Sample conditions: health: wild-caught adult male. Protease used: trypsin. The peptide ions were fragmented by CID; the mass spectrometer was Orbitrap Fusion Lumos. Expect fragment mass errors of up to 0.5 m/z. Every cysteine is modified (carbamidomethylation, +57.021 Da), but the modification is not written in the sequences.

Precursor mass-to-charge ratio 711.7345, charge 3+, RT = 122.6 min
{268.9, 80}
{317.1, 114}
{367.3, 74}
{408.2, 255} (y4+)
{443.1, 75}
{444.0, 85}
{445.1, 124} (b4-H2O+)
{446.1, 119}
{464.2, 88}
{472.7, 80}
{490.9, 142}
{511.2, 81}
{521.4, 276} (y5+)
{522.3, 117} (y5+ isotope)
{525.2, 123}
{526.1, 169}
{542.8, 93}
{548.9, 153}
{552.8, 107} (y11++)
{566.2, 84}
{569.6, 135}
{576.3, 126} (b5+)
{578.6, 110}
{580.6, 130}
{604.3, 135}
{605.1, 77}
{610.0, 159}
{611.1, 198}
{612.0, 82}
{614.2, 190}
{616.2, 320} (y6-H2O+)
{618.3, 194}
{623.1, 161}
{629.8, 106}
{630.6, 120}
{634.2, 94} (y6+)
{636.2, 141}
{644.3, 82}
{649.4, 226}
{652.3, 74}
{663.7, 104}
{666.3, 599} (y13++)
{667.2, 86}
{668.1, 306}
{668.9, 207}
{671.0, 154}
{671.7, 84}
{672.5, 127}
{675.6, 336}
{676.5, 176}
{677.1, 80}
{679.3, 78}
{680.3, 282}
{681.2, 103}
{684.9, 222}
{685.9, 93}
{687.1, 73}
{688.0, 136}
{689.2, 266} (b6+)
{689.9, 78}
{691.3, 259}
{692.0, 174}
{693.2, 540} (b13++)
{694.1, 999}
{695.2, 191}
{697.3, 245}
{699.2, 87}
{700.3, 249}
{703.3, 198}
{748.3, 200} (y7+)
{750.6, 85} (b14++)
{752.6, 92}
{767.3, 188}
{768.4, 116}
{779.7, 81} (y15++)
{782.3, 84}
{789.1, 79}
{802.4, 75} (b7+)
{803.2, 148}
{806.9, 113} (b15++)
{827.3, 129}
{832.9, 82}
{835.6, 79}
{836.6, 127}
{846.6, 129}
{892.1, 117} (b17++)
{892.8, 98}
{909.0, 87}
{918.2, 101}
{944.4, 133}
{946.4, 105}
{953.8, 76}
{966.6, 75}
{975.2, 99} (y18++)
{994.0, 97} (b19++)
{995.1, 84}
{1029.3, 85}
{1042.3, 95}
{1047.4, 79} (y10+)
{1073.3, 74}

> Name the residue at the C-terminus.
Residue: lysine (K).

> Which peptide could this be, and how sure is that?
  ALDYLLINLGEGLNILGFGK | near certain

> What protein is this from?
Peptidase S1 domain-containing protein (PMACD_LOCUS5894, A0A821RA30, Pieris macdunnoughi), residues 248 to 267.

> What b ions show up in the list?
b5, b6, b7, b13, b14, b15, b17 and b19.